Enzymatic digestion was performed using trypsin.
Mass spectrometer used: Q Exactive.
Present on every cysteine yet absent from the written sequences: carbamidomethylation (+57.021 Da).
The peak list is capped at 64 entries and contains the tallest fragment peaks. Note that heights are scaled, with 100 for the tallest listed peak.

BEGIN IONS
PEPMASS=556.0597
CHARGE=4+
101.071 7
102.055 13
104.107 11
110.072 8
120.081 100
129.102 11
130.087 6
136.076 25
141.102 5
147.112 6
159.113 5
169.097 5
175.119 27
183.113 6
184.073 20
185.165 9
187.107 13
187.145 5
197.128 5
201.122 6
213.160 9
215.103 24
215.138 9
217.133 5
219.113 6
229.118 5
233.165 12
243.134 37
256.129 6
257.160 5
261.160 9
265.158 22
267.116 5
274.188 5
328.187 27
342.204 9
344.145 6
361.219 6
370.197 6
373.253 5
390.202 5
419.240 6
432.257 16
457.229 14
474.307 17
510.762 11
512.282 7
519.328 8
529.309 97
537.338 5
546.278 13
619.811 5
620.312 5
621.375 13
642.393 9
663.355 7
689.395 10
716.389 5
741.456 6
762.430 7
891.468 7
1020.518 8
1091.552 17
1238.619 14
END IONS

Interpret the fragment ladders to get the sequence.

Precursor m/z = 556.0597, charge = 4+, neutral mass = 2220.210 Da.

y series | from C-terminus | start H2O + H+ (19.018):
y1 175.119: +156.101 = R
y2 274.188: +99.069 = V
y3 361.219: +87.031 = S
y4 432.257: +71.038 = A
y5 529.309: +97.052 = P
y6 642.393: +113.084 = L/I
y7 741.456: +99.063 = V
Last y ion to whole peptide (MH+): 1479.76 = residues left unassigned

b ladder (N-terminus first), start = proton (1.007):
b? 419.240: +418.233 = residues left unassigned
b? 663.355: +244.115 = a gap, perhaps F + P, or L/I + M
b? 762.430: +99.075 = V
b? 891.468: +129.038 = E
b? 1020.518: +129.050 = E
b? 1091.552: +71.034 = A
b? 1238.619: +147.067 = F

Across the two ladders, b 1238.619 to the complement of y 741.456: 242.15 = a gap, perhaps K + N

Together the steps give [418.233 Da][244.115 Da]VEEAF[242.15 Da]VLPASVR, with each open stretch written as its mass. Mass does not tell L from I, so L stands for either.

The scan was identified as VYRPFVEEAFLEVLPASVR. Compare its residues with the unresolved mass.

VYR weighs 418.233, for the gap of 418.233.
PF weighs 244.121, for the gap of 244.115.
LE weighs 242.127, for the gap of 242.15.
Total: 2220.194 Da calculated, 2220.210 Da from the precursor.

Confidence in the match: probable, 90%
Annotation:
ion	m/z
F immonium	120.081
y5	529.309
int LE	243.134
y1	175.119
Y immonium	136.076
y5(2+)	265.158
b9	1091.552
y4	432.257
b10	1238.619
E immonium	102.055
int SV	187.107
b9(2+)	546.278
int FL-CO	233.165
b8(2+)	510.762
int VL-CO	185.165
int LE-CO	215.138
int LEV	342.204
int FL	261.160
int VL	213.160
y6	642.393
b8	1020.518
b6	762.430
b7	891.468
b5	663.355
y5-NH3	512.282
int VE-CO	201.122
b3	419.240
y3	361.219
int AF	219.113
int PAS	256.129
y7	741.456
int PA-CO	141.102
int VE	229.118
b10(2+)+i	620.312
int PA	169.097
y2-NH3	257.160
int FLE	390.202
y2	274.188
b10(2+)	619.811
int SV-CO	159.113